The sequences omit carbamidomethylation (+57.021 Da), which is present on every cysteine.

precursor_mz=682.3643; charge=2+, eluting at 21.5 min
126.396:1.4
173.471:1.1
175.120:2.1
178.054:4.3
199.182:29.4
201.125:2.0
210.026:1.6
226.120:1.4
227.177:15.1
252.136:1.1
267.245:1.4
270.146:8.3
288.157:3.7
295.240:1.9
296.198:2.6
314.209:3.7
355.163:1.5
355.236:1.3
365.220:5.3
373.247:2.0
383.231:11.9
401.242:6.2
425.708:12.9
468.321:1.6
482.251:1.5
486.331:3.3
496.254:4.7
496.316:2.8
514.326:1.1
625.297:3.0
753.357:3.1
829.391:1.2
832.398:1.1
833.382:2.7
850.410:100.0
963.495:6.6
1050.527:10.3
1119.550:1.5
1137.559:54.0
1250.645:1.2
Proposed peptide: LISSLPQESAYR, near certain, 99%
Backbone bonds with an ion: 9 of 11; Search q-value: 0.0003; Taxon: Kuenenia stuttgartiensis; Measured neutral mass: 1362.714 Da; Cleavage: one end was not made by the enzyme
Interpreted peaks:
126.396:1.4 unknown
173.471:1.1 unknown
175.120:2.1 y1
178.054:4.3 unknown
199.182:29.4 a2
201.125:2.0 IS internal
210.026:1.6 unknown
226.120:1.4 PQ internal
227.177:15.1 b2
252.136:1.1 unknown
267.245:1.4 unknown
270.146:8.3 ISS-H2O internal
288.157:3.7 ISS internal
295.240:1.9 unknown
296.198:2.6 b3-H2O
314.209:3.7 b3
355.163:1.5 PQE internal
355.236:1.3 unknown
365.220:5.3 unknown
373.247:2.0 a4
383.231:11.9 b4-H2O
401.242:6.2 b4
425.708:12.9 y7++
468.321:1.6 unknown
482.251:1.5 y8++
486.331:3.3 a5
496.254:4.7 y4
496.316:2.8 b5-H2O
514.326:1.1 b5
625.297:3.0 y5
753.357:3.1 y6
829.391:1.2 unknown
832.398:1.1 y7-H2O
833.382:2.7 y7-NH3
850.410:100.0 y7
963.495:6.6 y8
1050.527:10.3 y9
1119.550:1.5 y10-H2O
1137.559:54.0 y10
1250.645:1.2 y11

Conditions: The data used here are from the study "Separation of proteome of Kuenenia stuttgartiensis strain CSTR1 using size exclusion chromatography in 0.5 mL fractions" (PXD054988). Derived from Candidatus Kuenenia stuttgartensis. Sample conditions: run type: fraction series; strain: CSTR1; material: cell extract; extract: size exclusion fraction F4 (0.5 mL); fraction: F4. Enzymatic digestion was performed using trypsin. Precursors were fragmented using HCD; instrument: Orbitrap Fusion.